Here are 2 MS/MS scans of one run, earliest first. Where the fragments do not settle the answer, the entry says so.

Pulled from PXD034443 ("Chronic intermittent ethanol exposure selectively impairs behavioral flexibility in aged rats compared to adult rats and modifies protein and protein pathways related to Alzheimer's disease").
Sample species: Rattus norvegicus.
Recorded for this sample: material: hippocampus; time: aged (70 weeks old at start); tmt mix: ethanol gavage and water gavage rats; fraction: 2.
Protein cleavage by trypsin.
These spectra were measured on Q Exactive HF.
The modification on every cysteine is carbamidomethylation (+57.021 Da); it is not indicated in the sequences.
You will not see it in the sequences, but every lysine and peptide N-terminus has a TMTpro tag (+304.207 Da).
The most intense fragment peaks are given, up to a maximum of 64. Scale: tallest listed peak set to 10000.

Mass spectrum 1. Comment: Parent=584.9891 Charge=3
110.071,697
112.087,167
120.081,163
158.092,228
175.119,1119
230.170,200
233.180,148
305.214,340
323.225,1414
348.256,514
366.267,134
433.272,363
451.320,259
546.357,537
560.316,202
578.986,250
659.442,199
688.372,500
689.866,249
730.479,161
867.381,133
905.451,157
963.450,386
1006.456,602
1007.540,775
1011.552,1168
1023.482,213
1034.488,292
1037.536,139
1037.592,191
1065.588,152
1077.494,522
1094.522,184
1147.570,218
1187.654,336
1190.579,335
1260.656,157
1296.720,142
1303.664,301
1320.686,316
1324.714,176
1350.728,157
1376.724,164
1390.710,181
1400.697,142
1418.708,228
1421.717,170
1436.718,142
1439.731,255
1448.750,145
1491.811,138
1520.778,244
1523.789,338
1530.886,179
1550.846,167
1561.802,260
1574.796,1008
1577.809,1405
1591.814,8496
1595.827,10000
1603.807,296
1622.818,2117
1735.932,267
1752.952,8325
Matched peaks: nothing assigned
Assignment: unassigned

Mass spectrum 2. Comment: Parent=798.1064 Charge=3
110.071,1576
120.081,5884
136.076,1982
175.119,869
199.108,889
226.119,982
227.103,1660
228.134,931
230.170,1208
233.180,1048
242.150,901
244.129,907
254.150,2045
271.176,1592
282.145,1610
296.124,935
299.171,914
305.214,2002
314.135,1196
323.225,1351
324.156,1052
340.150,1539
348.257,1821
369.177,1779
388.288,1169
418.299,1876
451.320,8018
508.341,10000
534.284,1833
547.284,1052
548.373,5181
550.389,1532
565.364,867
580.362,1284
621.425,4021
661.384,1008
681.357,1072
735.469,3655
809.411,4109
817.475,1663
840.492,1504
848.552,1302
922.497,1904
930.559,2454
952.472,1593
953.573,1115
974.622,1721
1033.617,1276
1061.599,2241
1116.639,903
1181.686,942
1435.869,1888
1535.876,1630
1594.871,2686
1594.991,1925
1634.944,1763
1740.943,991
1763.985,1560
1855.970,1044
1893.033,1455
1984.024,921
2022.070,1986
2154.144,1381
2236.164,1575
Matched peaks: nothing assigned
Assignment: unidentified